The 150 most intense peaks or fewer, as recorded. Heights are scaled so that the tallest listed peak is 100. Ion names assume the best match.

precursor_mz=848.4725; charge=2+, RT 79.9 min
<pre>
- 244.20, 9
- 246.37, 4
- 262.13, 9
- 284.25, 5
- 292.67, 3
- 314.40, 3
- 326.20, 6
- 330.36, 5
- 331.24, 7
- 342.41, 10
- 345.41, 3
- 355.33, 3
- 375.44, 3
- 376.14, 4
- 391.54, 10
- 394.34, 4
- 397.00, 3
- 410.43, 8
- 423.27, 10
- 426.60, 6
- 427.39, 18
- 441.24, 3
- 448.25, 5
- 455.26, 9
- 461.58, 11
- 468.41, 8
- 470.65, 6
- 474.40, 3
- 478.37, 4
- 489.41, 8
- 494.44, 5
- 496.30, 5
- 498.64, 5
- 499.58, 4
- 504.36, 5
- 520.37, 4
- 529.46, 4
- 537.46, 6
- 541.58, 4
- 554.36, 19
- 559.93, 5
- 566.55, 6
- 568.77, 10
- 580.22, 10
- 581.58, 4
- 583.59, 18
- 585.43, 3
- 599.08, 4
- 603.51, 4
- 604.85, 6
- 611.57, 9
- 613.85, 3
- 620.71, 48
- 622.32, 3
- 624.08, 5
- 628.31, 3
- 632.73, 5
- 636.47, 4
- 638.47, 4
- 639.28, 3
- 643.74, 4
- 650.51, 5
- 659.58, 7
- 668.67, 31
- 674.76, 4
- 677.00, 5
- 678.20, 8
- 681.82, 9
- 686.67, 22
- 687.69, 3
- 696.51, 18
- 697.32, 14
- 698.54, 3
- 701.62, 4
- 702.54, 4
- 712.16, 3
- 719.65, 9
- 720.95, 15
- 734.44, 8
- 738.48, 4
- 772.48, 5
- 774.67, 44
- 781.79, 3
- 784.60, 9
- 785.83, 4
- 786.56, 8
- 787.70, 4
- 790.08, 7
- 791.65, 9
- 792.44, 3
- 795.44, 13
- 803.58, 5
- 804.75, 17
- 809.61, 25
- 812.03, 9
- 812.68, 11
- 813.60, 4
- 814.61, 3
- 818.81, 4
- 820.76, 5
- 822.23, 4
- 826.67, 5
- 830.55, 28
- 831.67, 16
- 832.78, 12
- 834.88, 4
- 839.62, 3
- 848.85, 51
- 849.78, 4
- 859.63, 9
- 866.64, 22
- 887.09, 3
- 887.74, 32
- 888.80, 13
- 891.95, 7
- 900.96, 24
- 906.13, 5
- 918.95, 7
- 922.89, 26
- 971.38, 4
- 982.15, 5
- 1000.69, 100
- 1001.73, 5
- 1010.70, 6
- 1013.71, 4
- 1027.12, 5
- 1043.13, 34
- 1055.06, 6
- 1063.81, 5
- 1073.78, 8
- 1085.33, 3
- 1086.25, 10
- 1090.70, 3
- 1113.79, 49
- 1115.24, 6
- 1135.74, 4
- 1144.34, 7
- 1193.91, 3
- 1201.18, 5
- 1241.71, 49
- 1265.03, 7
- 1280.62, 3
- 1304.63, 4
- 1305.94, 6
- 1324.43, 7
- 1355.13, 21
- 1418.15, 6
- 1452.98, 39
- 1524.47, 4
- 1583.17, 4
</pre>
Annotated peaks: 1000.69 y8, 1113.79 y9, 1241.71 y10, 774.67 y6, 1452.98 b12, 887.74 y7, 668.67 a6, 922.89 b8, 809.61 b7, 1355.13 y11, 696.51 b6, 427.39 a4, 583.59 b5, 888.80 y7+i, 391.54 y3, 342.41 b3, 791.65 b7-H2O, 455.26 b4, 611.57 y5, 244.20 y2, 678.20 y11^2, 1305.94 b11, 566.55 b5-NH3, 1001.73 y8+i, 1583.17 y13, 314.40 a3
Top candidate: IDLIQIIIYM(+31.99)GFPK - fairly high
Chemical formula: C81H130N16O21S | Precursor mass error: -0.7 ppm | Cleavages seen: 10 of 13 | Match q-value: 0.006 | Taxon: Arabidopsis thaliana | Observed mass: 1694.930 Da | Residues the ladder does not order: D2-L3, M10-G11, P13-K14

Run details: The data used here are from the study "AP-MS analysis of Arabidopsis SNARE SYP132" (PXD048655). Origin (species): Arabidopsis thaliana. Conditions of this sample: material: plasma membrane fraction, GFP-trap co-immunoprecipitate. The digesting enzyme was trypsin. MS instrument: LTQ Orbitrap Elite | fragmentation: CID. MS2 resolution: low (0.5 m/z tolerance).